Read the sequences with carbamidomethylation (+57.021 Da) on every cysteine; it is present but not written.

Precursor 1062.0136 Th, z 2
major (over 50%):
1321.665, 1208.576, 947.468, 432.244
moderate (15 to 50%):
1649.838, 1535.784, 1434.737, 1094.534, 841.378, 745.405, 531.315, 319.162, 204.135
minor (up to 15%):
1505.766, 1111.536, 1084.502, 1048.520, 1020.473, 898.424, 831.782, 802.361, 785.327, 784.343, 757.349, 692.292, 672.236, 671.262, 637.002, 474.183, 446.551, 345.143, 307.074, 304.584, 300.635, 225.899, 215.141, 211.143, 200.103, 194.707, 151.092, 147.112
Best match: TGAN(deam)ENTIINFSDDVVIDGK (prob. 0.85)
Modifications: deamidation on N4
Elemental formula: C90H143N23O36
Precursor error: +2.8 ppm
Share of listed intensity explained: 78%
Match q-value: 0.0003
Observed mass: 2122.013 Da
Residues whose order the peaks leave open: T1-N4, S12-D13, D14-V15
Fragment assignments:
1208.576 y11
1321.665 y12
947.468 y9
432.244 y4
204.135 y2
319.162 y3
1649.838 y15
1094.534 y10
531.315 y5
1535.784 y14
1434.737 y13
745.405 y7
474.183 b5
671.262 b7-H2O
898.424 b9-NH3
345.143 b4
802.361 b8
784.343 b8-H2O
147.112 y1
785.327 b8-NH3
672.236 b7-NH3
215.141 int TI

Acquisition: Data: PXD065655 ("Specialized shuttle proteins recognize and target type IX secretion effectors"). Sample from Flavobacterium johnsoniae. Enzyme: trypsin. MS instrument: Q Exactive Plus. Fragment m/z values are singly charged equivalents where a charge could be assigned, and as recorded otherwise.